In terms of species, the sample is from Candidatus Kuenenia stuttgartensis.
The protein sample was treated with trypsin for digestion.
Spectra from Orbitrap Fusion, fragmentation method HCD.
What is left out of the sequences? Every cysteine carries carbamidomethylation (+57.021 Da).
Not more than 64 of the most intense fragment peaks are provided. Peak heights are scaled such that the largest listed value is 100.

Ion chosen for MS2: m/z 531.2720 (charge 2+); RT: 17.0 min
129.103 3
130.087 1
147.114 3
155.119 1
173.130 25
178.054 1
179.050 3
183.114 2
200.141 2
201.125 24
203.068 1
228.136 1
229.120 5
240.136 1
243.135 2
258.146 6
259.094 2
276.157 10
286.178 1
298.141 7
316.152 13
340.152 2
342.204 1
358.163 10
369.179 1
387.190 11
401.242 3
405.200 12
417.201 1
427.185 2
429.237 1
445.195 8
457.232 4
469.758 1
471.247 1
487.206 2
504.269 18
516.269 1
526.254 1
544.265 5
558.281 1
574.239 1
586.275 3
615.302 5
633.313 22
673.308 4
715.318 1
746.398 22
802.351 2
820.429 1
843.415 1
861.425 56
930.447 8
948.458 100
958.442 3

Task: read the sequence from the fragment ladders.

In neutral form, the 2+ precursor at m/z 531.2720 has a mass of 1060.529 Da.

y ladder, starting at 19.018 for water plus a proton, read from the C-terminus:
y1 147.114: +128.096 = K
y2 276.157: +129.043 = E
y3 405.200: +129.043 = E
y4 504.269: +99.069 = V
y5 633.313: +129.044 = E
y6 746.398: +113.085 = L/I
y7 861.425: +115.027 = D
y8 948.458: +87.033 = S
From the last y ion to the intact peptide (MH+): 113.08 = L/I

Beginning at a proton (1.007), read the b ions from the N-terminus:
b2 201.125: +200.118 = a gap that may be L/I + S, or T + V (this step gives no order)
b3 316.152: +115.027 = D
b4 429.237: +113.085 = L/I
b5 558.281: +129.044 = E

The match is the peptide ISDIEVEEK. Its calculated mass is 1060.529 Da. The ladders do not distinguish L from I.

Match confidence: confident, 99%
Assigned peaks:
mz,ion
129.10,y1-H2O
130.09,y1-NH3
147.11,y1
173.13,a2
183.11,b2-H2O
201.13,b2
203.07,int SD
229.12,int DI
243.14,int IE
258.15,y2-H2O
259.09,int EE
276.16,y2
298.14,b3-H2O
316.15,b3
340.15,int DIE-H2O
342.20,int IEV
358.16,int DIE
387.19,y3-H2O
401.24,a4
405.20,y3
429.24,b4
445.20,int SDIE
457.23,int DIEV
471.25,int IEVE
487.21,int EVEE
504.27,y4
558.28,b5
615.30,y5-H2O
633.31,y5
746.40,y6
843.42,y7-H2O
861.43,y7
930.45,y8-H2O
948.46,y8